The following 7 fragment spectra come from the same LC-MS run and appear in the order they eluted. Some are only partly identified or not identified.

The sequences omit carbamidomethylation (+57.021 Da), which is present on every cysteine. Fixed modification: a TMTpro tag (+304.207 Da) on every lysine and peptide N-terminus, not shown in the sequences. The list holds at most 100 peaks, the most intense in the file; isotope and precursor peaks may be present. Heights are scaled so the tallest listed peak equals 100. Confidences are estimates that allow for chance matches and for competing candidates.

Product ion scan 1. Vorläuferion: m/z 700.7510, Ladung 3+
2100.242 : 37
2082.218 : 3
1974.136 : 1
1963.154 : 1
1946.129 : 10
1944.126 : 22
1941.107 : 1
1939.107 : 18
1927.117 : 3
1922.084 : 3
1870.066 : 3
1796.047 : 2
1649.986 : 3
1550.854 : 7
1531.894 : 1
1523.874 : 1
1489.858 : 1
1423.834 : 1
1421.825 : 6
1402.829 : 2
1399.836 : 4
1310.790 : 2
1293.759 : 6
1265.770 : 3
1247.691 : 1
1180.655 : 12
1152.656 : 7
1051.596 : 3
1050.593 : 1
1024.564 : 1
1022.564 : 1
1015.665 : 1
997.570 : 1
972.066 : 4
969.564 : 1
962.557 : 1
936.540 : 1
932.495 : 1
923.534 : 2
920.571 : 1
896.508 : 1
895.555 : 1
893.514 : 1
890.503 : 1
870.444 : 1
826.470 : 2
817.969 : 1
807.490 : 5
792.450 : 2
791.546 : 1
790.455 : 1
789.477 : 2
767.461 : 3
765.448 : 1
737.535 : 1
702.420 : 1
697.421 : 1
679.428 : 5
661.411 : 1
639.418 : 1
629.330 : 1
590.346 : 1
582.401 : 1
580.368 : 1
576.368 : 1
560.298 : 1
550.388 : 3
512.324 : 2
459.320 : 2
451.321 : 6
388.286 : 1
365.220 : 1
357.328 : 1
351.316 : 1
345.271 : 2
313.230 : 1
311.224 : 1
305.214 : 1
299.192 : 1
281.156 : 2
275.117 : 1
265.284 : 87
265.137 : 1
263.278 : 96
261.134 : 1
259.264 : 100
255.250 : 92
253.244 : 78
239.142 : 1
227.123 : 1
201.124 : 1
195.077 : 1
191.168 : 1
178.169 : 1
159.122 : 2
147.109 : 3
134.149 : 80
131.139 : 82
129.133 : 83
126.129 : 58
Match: KGEQELQEVK (strong)
Precursor mass error: -4.6 ppm
Measured neutral mass: 2099.231 Da
Order taken from the database: K1-E5
Annotation: 129.133 reporter | 131.139 reporter | 134.149 reporter | 126.129 reporter | 2100.242 precursor | 1550.854 b8 | 1293.759 b6 | 1421.825 b7 | 451.321 y1 | 807.490 y4 | 679.428 y3 | 550.388 y2 | 1265.770 a6 | 789.477 y4-H2O | 920.571 y5 | 702.420 b7-H2O^2 | 790.455 y4-NH3 | 305.214 tag ion | 661.411 y3-H2O

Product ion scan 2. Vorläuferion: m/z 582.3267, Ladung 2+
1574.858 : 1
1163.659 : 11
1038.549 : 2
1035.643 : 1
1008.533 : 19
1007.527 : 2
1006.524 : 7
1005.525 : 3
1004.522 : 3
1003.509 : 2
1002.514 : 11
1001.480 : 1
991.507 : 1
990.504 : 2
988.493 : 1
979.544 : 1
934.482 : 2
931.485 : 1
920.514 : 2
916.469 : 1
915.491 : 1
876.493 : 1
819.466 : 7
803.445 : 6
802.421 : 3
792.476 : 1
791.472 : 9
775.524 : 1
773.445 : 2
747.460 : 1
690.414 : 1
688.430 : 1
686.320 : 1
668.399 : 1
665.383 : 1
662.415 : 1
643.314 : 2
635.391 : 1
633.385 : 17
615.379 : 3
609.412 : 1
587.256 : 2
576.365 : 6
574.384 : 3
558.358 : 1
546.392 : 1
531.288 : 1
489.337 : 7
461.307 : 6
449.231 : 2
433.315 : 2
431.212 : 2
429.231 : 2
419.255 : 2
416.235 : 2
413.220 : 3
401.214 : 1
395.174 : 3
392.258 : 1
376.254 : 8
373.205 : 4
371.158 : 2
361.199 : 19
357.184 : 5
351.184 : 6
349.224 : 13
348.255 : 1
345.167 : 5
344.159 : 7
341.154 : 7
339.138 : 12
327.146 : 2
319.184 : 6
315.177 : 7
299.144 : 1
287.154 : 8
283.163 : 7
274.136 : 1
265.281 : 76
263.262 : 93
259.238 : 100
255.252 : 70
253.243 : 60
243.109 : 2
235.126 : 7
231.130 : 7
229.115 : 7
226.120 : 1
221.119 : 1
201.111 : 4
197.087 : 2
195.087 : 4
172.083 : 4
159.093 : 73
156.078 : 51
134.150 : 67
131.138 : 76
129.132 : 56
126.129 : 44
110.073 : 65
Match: GVINDWR (strong)
Precursor mass error: -2.7 ppm
Measured neutral mass: 1162.639 Da
Order taken from the database: W6-R7
Annotation: 131.138 reporter | 159.093 Imm-W | 134.150 reporter | 129.132 reporter | 126.129 reporter | 361.199 y2 | 461.307 b2 | 803.445 b5 | 574.384 b3 | 802.421 y6 | 433.315 a2 | 688.430 b4 | 686.320 y5-NH3 | 546.392 a3

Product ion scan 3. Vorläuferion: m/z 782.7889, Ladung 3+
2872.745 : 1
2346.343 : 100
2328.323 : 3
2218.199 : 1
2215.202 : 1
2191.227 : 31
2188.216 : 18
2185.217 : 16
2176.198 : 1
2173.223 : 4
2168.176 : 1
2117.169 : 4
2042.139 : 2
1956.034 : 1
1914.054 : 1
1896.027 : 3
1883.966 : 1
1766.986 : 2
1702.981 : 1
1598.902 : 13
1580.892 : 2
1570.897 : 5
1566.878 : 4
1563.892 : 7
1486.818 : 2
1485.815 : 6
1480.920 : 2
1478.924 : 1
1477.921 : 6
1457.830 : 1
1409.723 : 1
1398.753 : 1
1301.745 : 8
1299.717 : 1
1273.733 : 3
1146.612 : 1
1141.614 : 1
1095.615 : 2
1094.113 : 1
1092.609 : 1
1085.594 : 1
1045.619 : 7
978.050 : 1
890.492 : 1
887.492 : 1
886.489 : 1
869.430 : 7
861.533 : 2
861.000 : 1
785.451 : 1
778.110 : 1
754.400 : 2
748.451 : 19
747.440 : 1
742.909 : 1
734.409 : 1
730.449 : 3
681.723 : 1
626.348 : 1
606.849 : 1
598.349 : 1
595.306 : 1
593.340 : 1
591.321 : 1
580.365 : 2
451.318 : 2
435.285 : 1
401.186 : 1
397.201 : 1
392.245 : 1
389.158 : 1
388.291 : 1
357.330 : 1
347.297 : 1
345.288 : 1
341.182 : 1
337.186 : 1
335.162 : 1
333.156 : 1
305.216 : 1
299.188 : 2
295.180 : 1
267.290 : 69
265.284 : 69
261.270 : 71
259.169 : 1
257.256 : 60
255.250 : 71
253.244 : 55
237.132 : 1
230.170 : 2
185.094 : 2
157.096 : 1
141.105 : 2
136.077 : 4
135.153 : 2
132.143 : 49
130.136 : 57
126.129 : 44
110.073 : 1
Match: SAYQDKPSLPAEK (strong)
Precursor mass error: +1.5 ppm
Measured neutral mass: 2345.345 Da
Order taken from the database: A2-Y3, P7-S8, P10-A11
Annotation: 2346.343 precursor | 130.136 reporter | 132.143 reporter | 126.129 reporter | 748.451 y4 | 1598.902 b9 | 1045.619 y7 | 869.430 b5 | 1477.921 y8 | 1485.815 b8 | 1570.897 a9 | 136.077 Imm-Y | 1896.027 b12 | 861.533 y5 | 1766.986 b11 | 1580.892 b9-H2O | 580.365 y2 | 451.318 y1 | 1486.818 b8 iso1 | 754.400 b4 | 135.153 reporter | 1478.924 y8 iso1 | 305.216 tag ion | 1457.830 a8 | 392.245 b1 | 734.409 b8-H2O^2 | 1702.981 y10-H2O | 978.050 y12^2 | 626.348 b3 | 598.349 a3 | 435.285 a2 | 861.000 y10^2

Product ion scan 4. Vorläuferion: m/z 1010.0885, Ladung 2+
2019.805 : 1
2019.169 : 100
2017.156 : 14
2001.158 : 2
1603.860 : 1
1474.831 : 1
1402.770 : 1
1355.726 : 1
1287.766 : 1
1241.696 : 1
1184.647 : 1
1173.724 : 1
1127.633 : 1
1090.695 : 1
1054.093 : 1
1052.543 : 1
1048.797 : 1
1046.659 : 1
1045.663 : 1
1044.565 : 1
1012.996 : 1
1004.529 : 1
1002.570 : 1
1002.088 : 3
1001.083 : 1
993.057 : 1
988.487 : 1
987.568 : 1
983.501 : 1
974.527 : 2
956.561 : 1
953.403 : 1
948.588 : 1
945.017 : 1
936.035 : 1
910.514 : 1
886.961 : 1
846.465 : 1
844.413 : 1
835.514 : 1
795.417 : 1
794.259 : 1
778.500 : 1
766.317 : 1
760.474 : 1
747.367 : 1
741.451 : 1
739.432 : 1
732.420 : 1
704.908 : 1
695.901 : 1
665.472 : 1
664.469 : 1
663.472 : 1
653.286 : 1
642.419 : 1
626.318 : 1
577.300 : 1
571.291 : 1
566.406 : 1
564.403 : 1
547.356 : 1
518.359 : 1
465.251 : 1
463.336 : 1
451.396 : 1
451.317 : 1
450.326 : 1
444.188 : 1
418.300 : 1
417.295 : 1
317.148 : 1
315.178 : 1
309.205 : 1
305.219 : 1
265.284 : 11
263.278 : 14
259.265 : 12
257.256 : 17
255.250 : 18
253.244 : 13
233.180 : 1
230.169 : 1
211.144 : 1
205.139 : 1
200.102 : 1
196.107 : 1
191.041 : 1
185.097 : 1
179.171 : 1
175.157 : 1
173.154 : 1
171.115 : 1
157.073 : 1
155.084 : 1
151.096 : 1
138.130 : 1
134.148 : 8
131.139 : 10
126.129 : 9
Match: LQADNQPIGDVLK (weak)
Measured neutral mass: 2018.162 Da
Annotation: 2019.169 precursor | 131.139 reporter | 126.129 reporter | 134.148 reporter | 974.527 b6 | 732.420 b4 | 1045.663 y7 | 451.317 y1 | 564.403 y2 | 846.465 b5 | 835.514 y5 | 760.474 y4-H2O | 1001.083 precursor-H2O^2 | 948.588 y6 | 1402.770 y10 | 663.472 y3 | 1046.659 y7 iso1 | 1287.766 y9 | 518.359 a2 | 1241.696 b9 | 778.500 y4 | 1184.647 b8 | 1173.724 y8

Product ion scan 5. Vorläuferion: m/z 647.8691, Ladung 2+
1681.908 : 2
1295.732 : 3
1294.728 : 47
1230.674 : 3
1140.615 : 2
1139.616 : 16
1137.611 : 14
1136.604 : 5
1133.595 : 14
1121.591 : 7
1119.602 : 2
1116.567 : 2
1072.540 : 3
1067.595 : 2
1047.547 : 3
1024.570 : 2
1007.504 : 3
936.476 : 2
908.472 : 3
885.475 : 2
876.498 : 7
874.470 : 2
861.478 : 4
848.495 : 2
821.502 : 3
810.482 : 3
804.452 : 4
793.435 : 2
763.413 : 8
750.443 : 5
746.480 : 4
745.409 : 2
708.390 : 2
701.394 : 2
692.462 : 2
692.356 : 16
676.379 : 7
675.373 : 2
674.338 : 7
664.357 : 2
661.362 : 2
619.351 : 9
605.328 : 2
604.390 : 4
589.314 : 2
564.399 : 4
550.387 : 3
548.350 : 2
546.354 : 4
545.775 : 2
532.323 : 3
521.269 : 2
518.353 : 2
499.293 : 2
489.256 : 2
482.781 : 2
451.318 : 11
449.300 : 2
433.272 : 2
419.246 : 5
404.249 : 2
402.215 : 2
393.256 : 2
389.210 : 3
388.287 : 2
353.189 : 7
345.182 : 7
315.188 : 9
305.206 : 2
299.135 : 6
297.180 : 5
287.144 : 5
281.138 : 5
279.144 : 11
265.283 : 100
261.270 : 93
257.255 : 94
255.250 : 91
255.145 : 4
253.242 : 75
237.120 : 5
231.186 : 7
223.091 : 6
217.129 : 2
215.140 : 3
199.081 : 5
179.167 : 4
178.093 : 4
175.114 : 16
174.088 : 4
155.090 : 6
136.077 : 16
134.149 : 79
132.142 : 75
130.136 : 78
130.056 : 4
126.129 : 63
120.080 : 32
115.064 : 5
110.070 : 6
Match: ELESLFPR (strong)
Precursor mass error: -1.3 ppm
Measured neutral mass: 1293.724 Da
Order taken from the database: L2-E3, F6-R8
Annotation: 134.149 reporter | 130.136 reporter | 132.142 reporter | 126.129 reporter | 1294.728 precursor | 120.080 Imm-F | 619.351 y5 | 763.413 b4 | 676.379 b3 | 876.498 b5 | 861.478 y7 | 255.145 y2-NH3 | 1295.732 precursor iso1 | 532.323 y4 | 745.409 b4-H2O | 402.215 y3-NH3
Another precursor seems to contribute: QDGSPFAIEQLK [z=3] - 451.318 y1 | 564.399 y2 | 692.356 b4 | 692.462 y3 | 821.502 y4 | 936.476 b6 | 1007.504 b7

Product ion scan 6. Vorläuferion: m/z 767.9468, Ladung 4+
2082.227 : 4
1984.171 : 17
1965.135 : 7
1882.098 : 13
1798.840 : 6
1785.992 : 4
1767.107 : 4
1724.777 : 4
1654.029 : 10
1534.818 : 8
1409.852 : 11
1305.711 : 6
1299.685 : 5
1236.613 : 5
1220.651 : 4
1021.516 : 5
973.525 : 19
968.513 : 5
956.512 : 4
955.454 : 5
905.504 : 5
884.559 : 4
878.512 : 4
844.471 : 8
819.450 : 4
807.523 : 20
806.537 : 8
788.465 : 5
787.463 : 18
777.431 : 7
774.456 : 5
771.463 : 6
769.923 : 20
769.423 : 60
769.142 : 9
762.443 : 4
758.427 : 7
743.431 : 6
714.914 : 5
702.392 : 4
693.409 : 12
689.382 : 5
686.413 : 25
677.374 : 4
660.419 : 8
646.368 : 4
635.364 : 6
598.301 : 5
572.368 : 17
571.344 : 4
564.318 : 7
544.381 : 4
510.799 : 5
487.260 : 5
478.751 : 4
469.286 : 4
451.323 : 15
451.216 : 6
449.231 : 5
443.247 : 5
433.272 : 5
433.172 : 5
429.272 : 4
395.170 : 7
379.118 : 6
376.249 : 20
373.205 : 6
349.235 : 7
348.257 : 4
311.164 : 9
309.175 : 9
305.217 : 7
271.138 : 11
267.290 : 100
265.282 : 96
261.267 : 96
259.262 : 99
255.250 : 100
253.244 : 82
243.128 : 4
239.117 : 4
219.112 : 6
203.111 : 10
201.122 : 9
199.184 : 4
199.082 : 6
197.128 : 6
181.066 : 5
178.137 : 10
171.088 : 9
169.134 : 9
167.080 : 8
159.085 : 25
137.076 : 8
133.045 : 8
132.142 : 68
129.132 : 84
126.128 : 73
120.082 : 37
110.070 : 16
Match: APVNTGELTDLLIQQNHIGSVIK (very strong)
Precursor mass error: +1.8 ppm
Measured neutral mass: 3067.758 Da
Order taken from the database: P2-V3, L8-T9, L11-I18, G19-I22
Annotation: 129.132 reporter | 126.128 reporter | 132.142 reporter | 686.413 b4 | 807.523 y5 | 376.249 b1 | 973.525 b7 | 787.463 b5 | 572.368 b3 | 110.070 Imm-H | 451.323 y1 | 1882.098 y14 | 844.471 b6 | 1965.135 y15-H2O | 788.465 b5 iso1 | 1767.107 y13 | 762.443 y11-NH3^2 | 544.381 a3 | 956.512 b7-NH3 | 348.257 a1

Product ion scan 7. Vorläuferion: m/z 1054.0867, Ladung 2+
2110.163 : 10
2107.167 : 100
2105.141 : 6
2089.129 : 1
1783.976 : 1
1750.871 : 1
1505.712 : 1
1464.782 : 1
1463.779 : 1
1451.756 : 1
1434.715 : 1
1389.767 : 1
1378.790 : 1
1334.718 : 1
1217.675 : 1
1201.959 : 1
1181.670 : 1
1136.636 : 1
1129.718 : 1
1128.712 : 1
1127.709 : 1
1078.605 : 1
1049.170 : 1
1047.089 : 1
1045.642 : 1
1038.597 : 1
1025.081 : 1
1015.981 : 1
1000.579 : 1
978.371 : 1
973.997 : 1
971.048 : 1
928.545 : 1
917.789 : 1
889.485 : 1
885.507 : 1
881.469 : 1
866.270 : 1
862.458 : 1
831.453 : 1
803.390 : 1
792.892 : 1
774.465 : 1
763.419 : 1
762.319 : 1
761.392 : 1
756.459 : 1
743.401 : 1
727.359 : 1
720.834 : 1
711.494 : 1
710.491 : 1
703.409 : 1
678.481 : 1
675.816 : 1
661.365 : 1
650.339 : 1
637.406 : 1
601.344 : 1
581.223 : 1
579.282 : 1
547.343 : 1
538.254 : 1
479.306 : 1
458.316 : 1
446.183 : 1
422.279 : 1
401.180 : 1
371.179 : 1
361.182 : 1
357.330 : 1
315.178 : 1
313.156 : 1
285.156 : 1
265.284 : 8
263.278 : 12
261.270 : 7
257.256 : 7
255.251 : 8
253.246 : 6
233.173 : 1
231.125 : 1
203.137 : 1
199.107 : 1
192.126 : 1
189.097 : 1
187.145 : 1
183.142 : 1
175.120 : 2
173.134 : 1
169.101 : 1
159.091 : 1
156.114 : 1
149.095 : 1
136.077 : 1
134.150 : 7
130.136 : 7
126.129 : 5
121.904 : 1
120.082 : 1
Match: LENIDSFVELGQVALR (weak)
Measured neutral mass: 2106.159 Da
Annotation: 2107.167 precursor | 134.150 reporter | 130.136 reporter | 126.129 reporter | 175.120 y1 | 120.082 Imm-F | 756.459 y7 | 601.344 y11-NH3^2 | 885.507 y8 | 774.465 b4 | 547.343 b2 | 889.485 b5 | 458.316 y4

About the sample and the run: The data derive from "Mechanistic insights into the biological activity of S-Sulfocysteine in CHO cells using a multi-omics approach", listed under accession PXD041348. organism=Cricetulus griseus. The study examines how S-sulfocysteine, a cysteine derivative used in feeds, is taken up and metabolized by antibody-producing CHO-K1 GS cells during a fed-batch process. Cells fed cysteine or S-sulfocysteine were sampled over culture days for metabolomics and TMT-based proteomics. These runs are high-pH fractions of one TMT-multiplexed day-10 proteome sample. Conditions of this sample: run type: fraction series; strain: CHO-K1 GS; material: cells; extract: tryptic peptides, high pH reversed-phase fraction; fraction: fraction 3. The proteins underwent trypsin digestion. Analysis was carried out on timsTOF Pro.